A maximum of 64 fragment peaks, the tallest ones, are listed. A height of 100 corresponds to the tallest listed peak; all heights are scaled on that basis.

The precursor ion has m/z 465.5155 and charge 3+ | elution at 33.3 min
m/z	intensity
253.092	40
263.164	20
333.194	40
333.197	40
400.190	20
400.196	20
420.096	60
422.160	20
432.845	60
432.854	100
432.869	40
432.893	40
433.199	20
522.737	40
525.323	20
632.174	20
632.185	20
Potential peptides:
* HDS[Phospho]PDAS[Phospho]PPRR, good, 90%
Theoretical neutral mass: 1393.5177 Da; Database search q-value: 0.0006
Peak identities: 253.092 is b2; 263.164 is y4(2+); 333.197 is y6-H3PO4(2+); 420.096 is b3; 432.854 is parent-H3PO4(3+); 522.737 is y9-H3PO4(2+); 525.323 is y4; 632.174 is b5

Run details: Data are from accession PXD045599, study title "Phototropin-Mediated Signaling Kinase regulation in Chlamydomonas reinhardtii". Species of origin: Chlamydomonas reinhardtii. Protease: trypsin. Analysis was carried out on TripleTOF 5600.